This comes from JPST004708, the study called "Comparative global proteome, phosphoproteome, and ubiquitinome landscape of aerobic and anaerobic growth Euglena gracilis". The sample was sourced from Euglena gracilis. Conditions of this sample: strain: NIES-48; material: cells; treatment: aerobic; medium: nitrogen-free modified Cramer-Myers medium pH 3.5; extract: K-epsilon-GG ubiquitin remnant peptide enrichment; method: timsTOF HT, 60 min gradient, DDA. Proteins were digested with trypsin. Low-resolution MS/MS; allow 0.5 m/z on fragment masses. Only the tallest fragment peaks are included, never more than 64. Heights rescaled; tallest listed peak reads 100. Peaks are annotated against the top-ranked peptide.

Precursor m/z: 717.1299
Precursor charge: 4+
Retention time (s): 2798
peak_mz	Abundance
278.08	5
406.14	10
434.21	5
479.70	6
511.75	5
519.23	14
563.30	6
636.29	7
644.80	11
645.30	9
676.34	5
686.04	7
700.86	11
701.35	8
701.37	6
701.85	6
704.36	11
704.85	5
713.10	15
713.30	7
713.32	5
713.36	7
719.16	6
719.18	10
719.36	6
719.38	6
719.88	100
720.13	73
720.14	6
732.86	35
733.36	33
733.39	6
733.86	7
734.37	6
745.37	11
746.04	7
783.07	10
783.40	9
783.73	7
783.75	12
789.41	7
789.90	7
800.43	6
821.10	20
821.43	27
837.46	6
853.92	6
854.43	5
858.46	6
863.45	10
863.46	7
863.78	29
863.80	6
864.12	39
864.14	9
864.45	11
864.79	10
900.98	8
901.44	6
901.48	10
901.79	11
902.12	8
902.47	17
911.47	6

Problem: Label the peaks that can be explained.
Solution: 278.08 (b_2) | 406.14 (b_3) | 519.23 (b_4) | 563.30 (y_4) | 644.80 (b_10^2) | 701.35 (b_11^2) | 704.36 (y_12^2) | 732.86 (y_13^2) | 783.40 (y_20^3) | 789.41 (y_14^2) | 821.10 (y_21^3) | 853.92 (y_15^2) | 858.46 (b_15^2) | 863.78 (y_22^3) | 901.48 (b_7)

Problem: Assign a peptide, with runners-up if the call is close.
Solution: YNQLIRIEEELGGEAKWTTAM(ox)LRK
Reliability: very strong
Lower-ranked matches: none found